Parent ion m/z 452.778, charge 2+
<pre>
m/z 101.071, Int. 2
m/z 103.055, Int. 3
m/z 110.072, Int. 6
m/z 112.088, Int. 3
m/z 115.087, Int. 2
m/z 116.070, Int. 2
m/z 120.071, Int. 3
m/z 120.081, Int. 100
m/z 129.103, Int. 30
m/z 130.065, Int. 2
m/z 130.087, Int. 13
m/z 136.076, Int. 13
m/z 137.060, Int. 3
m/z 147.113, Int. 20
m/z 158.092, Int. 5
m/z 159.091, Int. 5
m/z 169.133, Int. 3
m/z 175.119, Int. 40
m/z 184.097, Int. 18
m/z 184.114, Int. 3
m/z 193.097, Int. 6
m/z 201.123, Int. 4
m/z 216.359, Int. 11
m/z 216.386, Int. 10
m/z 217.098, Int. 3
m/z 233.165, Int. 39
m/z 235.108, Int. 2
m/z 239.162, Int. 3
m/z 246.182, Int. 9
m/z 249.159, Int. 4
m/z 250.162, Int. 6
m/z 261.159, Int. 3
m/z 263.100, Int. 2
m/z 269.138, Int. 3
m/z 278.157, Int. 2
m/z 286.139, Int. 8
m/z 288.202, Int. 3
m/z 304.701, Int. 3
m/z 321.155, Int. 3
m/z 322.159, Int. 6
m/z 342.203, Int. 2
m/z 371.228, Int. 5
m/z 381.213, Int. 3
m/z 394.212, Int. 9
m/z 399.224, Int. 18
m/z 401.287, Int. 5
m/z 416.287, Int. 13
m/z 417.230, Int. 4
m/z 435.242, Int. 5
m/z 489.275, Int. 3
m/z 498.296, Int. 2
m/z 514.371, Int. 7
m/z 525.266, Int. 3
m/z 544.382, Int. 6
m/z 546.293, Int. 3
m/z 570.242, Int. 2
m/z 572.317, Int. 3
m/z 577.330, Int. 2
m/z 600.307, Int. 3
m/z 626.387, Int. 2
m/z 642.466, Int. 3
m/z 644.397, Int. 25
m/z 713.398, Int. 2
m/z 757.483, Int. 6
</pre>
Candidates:
1) FIK[Succinyl]GIVK (likely, 70%)
2) FLIDIGVK (unlikely, 15%)
Interpreted peaks (first sequence): 147.113 [y(1)], 246.182 [y(2)], 416.287 [y(4)], 644.397 [y(5)], 757.483 [y(6)], 261.159 [b(2)], 489.275 [b(3)], 546.293 [b(4)], 129.103 [y(1)-H2O], 130.087 [y(1)-NH3], 233.165 [a(2)], 286.139 [int(K[Succinyl]G)], 342.203 [int(IK[Succinyl])], 399.224 [int(IK[Succinyl]G)], 498.296 [int(K[Succinyl]GIV)], 120.081 [Imm-F]

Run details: The sample material stems from Mus musculus. The study asks how lysine succinylation of brain proteins changes after intracerebral hemorrhage in mice. Hemorrhage was induced by collagenase injection into the left striatum, with saline-injected sham controls. Brain tissue was taken 3 days later for label-free quantitative succinylproteomics, with three biological replicates per group. The sample: strain: C57BL/6; material: brain tissue; treatment: sham (saline injection); time: 3 days after surgery; extract: succinyllysine-enriched peptides. Digestion was done with trypsin. Acquisition: HCD on Q Exactive HF.